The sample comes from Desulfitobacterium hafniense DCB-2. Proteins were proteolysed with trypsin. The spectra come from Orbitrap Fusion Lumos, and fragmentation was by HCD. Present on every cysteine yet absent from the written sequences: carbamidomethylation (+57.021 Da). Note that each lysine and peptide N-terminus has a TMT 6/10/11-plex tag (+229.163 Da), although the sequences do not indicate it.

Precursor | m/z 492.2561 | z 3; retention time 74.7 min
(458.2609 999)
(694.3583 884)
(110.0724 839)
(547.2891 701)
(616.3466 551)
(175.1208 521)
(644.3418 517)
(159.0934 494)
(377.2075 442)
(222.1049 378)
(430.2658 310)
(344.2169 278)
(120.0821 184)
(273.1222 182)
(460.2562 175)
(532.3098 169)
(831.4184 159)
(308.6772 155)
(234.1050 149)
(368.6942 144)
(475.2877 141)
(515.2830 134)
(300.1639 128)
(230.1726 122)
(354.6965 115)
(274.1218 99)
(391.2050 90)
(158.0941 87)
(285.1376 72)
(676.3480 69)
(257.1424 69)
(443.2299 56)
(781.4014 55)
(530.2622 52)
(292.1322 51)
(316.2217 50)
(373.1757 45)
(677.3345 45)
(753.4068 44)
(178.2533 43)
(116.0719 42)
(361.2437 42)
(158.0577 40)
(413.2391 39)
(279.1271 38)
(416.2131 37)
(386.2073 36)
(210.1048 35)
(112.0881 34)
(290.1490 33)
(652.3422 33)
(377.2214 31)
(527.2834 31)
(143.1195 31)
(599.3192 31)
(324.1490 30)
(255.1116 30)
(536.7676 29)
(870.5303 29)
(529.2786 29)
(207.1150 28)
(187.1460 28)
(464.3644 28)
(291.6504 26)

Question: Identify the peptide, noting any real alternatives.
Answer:
  NNWHFSGLDR (almost certain, 99%)

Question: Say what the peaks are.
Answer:
ion	m/z
y1	175.1208
y2	290.1490
y4	460.2562
y5	547.2891
y6	694.3583
y7	831.4184
y7^2+	416.2131
b1	344.2169
b2	458.2609
b3	644.3418
b4	781.4014
b4^2+	391.2050
b7^2+	536.7676
y1-17	158.0941
y2-17	273.1222
y3-17	386.2073
y4-17	443.2299
y5-18	529.2786
y5-17	530.2622
y6-18	676.3480
y6-17	677.3345
a1	316.2217
a2	430.2658
a3	616.3466
a4	753.4068
int. HF-28	257.1424
int. FSG-18	274.1218
int. HF	285.1376
int. FSG	292.1322
int. WH	324.1490
int. SGLD	373.1757
imm(H)	110.0724
imm(R-17)	112.0881
imm(F)	120.0821
imm(W)	159.0934
tag ion	230.1726

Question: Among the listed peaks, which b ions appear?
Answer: b1, b2, b3, b4 and b7.

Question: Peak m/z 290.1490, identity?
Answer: m/z 290.1490 corresponds to y2, i.e. the last 2 residues (DR), charge 1+.